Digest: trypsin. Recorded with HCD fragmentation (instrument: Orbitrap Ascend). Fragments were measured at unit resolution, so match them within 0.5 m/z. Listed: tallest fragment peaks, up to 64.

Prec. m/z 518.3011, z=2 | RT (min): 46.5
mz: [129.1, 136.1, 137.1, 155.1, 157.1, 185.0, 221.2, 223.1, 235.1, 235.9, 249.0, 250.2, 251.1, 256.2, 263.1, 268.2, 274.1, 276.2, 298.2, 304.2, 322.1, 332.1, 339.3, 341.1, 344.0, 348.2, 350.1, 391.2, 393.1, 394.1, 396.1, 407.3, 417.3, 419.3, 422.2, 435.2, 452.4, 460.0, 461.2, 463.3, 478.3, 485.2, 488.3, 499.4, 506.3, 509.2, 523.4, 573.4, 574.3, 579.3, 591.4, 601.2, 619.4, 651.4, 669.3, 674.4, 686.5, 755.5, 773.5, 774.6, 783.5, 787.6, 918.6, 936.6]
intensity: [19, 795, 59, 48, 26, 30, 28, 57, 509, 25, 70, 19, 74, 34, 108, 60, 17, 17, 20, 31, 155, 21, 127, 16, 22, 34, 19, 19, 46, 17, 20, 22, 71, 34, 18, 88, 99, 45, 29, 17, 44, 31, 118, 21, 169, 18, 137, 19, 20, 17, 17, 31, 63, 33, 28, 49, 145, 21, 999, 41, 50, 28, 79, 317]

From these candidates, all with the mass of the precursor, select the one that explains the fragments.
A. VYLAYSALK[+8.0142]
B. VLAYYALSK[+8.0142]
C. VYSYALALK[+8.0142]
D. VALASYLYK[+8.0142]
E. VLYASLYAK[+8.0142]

Pick C, VYSYALALK[+8.0142].

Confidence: very strong
Fragment ions: 136.1 = immonium Y, 155.1 = y1, 235.1 = a2, 263.1 = b2, 268.2 = y2, 322.1 = a3, 339.3 = y3, 452.4 = y4, 485.2 = a4, 523.4 = y5, 686.5 = y6, 755.5 = y7-H2O, 773.5 = y7, 774.6 = y7 13C, 918.6 = y8-H2O, 936.6 = y8